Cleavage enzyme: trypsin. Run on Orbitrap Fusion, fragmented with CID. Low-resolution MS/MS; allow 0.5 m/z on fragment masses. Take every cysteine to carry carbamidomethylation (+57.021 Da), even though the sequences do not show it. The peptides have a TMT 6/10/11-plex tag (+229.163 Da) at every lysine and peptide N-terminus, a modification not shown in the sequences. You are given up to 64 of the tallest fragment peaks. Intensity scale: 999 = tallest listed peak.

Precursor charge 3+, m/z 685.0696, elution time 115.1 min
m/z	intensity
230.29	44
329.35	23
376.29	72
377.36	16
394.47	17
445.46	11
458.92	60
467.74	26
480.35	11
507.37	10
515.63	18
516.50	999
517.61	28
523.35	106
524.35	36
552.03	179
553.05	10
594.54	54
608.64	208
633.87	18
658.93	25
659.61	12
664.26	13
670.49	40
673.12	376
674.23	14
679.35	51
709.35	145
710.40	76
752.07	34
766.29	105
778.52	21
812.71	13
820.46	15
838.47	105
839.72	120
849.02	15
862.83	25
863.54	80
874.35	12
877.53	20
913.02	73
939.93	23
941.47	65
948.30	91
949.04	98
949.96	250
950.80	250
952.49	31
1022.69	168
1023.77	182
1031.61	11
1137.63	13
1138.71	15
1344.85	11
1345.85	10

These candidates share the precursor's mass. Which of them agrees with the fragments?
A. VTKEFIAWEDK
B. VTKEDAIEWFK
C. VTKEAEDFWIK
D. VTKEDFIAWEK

Select B (VTKEDAIEWFK).

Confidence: 0.99
What each peak is:
- y1 +K, 376.29
- y2 +F, 523.35
- y3 +W, 709.35
- y4 +E, 838.47
- y6 +AI, 1022.69
- y7 +D, 1137.63
- b1 +V, 329.35
- b4 2+ +TKE, 458.92
- b5 +D, 1031.61
- b5 2+, 516.50
- b6 2+ +A, 552.03
- b7 2+ +I, 608.64
- b8 +E, 1344.85
- b8 2+, 673.12
- b9 2+ +W, 766.29
- b10 2+ +F, 839.72
- precursor-H2O 3+, 679.35
- y1 isotope, 377.36
- y2 isotope, 524.35
- y3 isotope, 710.40
- b8 isotope, 1345.85